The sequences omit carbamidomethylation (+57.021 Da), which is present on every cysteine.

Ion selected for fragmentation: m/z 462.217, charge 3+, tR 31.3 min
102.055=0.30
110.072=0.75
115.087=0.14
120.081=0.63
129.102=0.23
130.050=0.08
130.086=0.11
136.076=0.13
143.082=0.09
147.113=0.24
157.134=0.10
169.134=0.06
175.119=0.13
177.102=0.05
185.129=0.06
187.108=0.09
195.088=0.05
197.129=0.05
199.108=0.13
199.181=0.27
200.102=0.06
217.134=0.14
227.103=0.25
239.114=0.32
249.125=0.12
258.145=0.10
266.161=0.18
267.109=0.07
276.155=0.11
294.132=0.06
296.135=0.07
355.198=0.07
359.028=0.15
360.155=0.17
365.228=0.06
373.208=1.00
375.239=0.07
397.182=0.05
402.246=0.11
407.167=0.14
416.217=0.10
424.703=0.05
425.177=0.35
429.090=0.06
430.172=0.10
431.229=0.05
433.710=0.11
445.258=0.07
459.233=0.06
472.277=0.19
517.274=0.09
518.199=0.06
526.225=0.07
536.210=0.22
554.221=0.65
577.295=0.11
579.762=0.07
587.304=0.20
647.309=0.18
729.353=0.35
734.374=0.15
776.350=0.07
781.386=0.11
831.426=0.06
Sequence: HTGEEPFDVPEK
Estimated probability: 99%
Modifications: none | Calculated mass: 1383.6307 Da | Bonds covered: 10 of 11 | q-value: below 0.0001 | Protein match: Dipeptidyl-peptidase (MXAN_2498, Q1D9F6) | Location: 604-615 | Protein's organism: Myxococcus xanthus | Neutral mass: 1383.629 Da | Order not shown by the fragments: H1-T2
Ions assigned: 373.208 is y3 | 110.072 is immonium H | 554.221 is b5 | 120.081 is immonium F | 425.177 is b4 | 239.114 is b2 | 102.055 is immonium E | 227.103 is internal-EP | 147.113 is y1 | 129.102 is y1-H2O | 536.210 is b5-H2O | 587.304 is y5 | 472.277 is y4 | 360.155 is internal-PFD | 734.374 is y6 | 407.167 is b4-H2O | 199.108 is internal-EP-CO | 130.086 is y1-NH3 | 276.155 is y2 | 416.217 is y7++ | 258.145 is y2-H2O | 187.108 is y3++ | 526.225 is a5 | 355.198 is y3-H2O | 296.135 is b3 | 169.134 is internal-VP-CO | 831.426 is y7 | 397.182 is a4 | 197.129 is internal-VP

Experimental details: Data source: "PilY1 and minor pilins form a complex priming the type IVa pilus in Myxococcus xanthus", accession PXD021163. Sample organism: Myxococcus xanthus DK 1622. Conditions of this sample: strain: DK1622 derivative. The enzyme used for digestion was trypsin. For these measurements the instrument was Q Exactive.